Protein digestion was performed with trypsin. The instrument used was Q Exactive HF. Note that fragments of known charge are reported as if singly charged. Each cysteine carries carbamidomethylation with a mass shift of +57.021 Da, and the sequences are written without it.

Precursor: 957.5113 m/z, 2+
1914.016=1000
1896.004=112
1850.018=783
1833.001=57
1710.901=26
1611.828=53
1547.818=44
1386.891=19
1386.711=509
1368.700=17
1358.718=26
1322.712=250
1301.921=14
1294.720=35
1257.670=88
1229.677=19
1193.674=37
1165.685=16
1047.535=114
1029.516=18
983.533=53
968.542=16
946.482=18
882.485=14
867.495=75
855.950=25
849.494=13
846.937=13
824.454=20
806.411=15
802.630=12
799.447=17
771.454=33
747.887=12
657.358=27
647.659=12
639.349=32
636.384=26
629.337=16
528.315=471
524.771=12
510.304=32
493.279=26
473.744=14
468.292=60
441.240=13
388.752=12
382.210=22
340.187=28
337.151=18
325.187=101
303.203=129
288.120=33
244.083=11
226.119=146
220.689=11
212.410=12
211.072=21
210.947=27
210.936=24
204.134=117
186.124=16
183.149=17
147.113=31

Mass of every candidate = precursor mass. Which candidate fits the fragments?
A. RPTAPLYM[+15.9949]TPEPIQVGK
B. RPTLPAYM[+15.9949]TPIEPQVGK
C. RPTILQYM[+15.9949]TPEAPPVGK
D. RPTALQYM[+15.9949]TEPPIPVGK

Chosen: B (RPTLPAYM[+15.9949]TPIEPQVGK). b and y ions matched: 14 for A, 20 for B, 8 for C and 7 for D.

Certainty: 99%
Peak labels: 147.113 is y1, 186.124 is y2-H2O, 204.134 is y2, 303.203 is y3, 325.187 is internal-PQV, 340.187 is internal-PIE, 382.210 is internal-PQVG, 468.292 is b4, 473.744 is b8++, 528.315 is y5, 629.337 is b11++, 636.384 is b6, 639.349 is y6-H2O, 657.358 is y6, 771.454 is a7, 799.447 is b7, 806.411 is b14++, 846.937 is b15-H2O++, 855.950 is b15++, 867.495 is y8, 882.485 is b8-CH4SO, 946.482 is b8, 968.542 is y9, 983.533 is b9-CH4SO, 1029.516 is b9-H2O, 1047.535 is b9, 1193.674 is b11-CH4SO, 1229.677 is a11, 1257.670 is b11, 1322.712 is b12-CH4SO, 1358.718 is a12, 1368.700 is b12-H2O, 1386.711 is b12, 1547.818 is b14-CH4SO, 1611.828 is b14, 1710.901 is b15, 1914.016 is parent